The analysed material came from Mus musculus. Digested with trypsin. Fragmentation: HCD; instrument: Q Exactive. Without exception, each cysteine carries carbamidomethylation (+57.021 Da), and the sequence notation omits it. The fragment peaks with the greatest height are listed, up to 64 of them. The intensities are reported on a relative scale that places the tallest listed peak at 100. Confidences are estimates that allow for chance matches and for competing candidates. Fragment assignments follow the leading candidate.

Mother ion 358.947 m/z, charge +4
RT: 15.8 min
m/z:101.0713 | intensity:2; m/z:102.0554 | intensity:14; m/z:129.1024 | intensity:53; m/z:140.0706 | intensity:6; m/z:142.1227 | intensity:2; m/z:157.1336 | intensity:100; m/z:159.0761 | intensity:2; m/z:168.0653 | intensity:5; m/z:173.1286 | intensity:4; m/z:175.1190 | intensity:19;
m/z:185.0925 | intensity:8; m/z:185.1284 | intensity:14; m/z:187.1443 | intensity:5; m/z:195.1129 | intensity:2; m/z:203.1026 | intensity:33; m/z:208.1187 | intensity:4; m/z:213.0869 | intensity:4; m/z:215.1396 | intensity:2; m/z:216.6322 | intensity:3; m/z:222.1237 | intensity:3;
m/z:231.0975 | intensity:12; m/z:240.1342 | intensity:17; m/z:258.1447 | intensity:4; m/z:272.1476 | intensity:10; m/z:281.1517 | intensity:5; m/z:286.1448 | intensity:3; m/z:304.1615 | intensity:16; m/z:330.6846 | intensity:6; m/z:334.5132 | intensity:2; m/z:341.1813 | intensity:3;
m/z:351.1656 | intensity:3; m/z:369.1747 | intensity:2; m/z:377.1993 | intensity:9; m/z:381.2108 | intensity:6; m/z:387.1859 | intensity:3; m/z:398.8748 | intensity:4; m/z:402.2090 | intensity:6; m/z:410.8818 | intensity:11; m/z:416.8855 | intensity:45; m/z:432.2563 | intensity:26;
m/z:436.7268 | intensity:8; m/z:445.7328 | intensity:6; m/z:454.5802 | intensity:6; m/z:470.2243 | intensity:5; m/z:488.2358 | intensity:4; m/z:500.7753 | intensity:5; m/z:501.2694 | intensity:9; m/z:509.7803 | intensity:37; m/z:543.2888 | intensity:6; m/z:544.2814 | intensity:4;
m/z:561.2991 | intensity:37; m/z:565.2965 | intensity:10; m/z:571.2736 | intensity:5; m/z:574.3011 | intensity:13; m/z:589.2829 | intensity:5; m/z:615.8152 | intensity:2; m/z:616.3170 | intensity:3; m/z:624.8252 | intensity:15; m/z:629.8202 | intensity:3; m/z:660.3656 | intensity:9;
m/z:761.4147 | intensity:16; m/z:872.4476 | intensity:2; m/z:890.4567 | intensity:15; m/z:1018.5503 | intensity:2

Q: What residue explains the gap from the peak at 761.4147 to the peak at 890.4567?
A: The gap is 129.0420, which matches glutamate (E), residue mass 129.0426.

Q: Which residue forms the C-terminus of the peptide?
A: R, that is, arginine.

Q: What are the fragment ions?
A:
- 175.1190: y1 +R
- 304.1615: y2 +E
- 432.2563: y3 +K
- 216.6322: y3^2+
- 561.2991: y4 +E
- 281.1517: y4^2+
- 660.3656: y5 +V
- 330.6846: y5^2+
- 761.4147: y6 +T
- 381.2108: y6^2+
- 890.4567: y7 +E
- 445.7328: y7^2+
- 1018.5503: y8 +K
- 509.7803: y8^2+
- 574.3011: y9^2+ +E
- 624.8252: y10^2+ +T
- 416.8855: y10^3+
- 454.5802: y11^3+ +I
- 185.1284: b2 +AI
- 208.1187: y3-17^2+
- 543.2888: y4-18
- 272.1476: y4-18^2+
- 872.4476: y7-18
- 436.7268: y7-18^2+
- 500.7753: y8-18^2+
- 565.2965: y9-18^2+
- 615.8152: y10-18^2+
- 616.3170: y10-17^2+
- 157.1336: a2
- 187.1443: internal-IT-28
- 203.1026: internal-TE-28
- 213.0869: internal-TE-18
- 215.1396: internal-IT
- 231.0975: internal-TE
- 240.1342: internal-EK-18
- 258.1447: internal-EK
- 369.1747: internal-EKE-18
- 387.1859: internal-EKE
- 488.2358: internal-TEKE
- 102.0554: Imm-E

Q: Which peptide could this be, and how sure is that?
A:
1. AITEKETVEKER - secure

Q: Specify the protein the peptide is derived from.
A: Secretogranin-3 (Scg3, P47867), residues 83 to 94.